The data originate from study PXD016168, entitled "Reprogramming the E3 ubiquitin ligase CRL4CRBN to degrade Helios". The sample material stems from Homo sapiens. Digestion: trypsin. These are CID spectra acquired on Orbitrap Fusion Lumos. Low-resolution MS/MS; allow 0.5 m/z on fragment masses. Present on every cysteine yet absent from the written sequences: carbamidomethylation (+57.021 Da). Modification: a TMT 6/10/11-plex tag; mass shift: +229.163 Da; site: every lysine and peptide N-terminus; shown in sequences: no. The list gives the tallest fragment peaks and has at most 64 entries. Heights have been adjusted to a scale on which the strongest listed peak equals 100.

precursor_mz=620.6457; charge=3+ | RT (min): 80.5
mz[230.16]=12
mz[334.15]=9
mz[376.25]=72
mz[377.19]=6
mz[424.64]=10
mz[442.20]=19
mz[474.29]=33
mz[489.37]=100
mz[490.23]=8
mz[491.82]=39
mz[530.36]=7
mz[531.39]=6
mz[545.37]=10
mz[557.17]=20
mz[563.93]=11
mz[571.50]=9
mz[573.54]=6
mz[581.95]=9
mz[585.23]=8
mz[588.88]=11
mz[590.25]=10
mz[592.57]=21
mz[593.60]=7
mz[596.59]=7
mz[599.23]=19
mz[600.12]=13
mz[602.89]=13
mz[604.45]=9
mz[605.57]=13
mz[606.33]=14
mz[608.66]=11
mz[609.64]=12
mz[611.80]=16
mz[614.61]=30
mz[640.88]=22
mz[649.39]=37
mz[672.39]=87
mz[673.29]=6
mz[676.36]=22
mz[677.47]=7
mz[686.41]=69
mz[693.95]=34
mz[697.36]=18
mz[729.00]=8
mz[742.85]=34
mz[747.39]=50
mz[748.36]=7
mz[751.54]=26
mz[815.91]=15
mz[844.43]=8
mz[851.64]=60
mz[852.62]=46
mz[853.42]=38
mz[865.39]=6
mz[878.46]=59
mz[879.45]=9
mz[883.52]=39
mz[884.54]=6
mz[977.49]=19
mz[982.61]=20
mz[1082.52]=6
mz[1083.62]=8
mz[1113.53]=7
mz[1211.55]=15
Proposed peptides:
1) EDAMAMVD[-18.0106]HCLK - strong
PTMs: dehydration on D8 | Formula: C73[13C]8H132N18[15N]2O23S3 | Theoretical neutral mass: 1858.9145 Da | Matched intensity: 57% | Protein: Matrin-3 (MATR3, P43243) | Species: Homo sapiens | Precursor neutral mass: 1858.915 Da | Stretches of unproven order: D8-H9
Fragment assignments:
y2 489.37
y1 376.25
b10 2+ 686.41
b6 878.46
b5 747.39
y5 883.52
y6 2+ 491.82
y3 649.39
y10 2+ 693.95
b11 2+ 742.85
b2 474.29
y11 2+ 751.54
b4 676.36
y7 2+ 557.17
y6 982.61
y5 2+ 442.20
b7 977.49
b9 1211.55
b9 2+ 606.33
b3 545.37
b6 isotope 879.45
y2 isotope 490.23
b4 isotope 677.47
b5 isotope 748.36
y7 1113.53
y1 isotope 377.19
y5-H2O 865.39
y5 isotope 884.54